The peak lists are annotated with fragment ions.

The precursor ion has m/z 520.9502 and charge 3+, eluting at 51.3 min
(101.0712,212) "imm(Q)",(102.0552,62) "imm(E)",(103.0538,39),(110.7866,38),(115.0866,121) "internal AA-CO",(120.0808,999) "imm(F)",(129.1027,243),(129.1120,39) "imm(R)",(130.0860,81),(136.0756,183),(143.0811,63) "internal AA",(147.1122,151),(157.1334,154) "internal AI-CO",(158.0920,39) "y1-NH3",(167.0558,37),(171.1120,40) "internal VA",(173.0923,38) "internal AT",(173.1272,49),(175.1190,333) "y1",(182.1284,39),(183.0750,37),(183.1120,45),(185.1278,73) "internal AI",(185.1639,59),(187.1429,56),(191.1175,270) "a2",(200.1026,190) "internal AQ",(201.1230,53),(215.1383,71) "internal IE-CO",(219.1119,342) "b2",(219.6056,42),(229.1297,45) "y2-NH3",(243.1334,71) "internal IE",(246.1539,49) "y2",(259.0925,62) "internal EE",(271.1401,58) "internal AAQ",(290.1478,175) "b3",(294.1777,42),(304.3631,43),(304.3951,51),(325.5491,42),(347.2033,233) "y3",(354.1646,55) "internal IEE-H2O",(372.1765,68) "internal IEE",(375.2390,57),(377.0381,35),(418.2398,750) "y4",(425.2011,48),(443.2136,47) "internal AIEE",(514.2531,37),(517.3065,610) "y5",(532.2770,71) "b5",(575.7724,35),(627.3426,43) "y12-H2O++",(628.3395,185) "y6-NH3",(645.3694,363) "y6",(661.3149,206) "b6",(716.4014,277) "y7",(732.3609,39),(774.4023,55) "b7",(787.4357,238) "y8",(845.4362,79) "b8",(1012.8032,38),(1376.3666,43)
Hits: {"FAAIEELAAQVATAR": "99%"}
Theoretical neutral mass: 1559.8308 Da
Precursor mass error: -1.3 ppm
Explained intensity: 80%
Cleavages seen: 12 of 14
Precursor neutral mass: 1559.829 Da
Stretches of unproven order: F1-A2, I4-E5

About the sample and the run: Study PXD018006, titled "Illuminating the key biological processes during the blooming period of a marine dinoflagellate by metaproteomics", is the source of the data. Source organism: Prorocentrum donghaiense. Sample details: material: cells (field phytoplankton); setting: coastal sea, dinoflagellate bloom area; extract: tryptic peptides, high-pH reversed-phase fraction. Enzymatic digestion was performed using trypsin. Acquisition details: instrument Q Exactive HF, fragmentation HCD.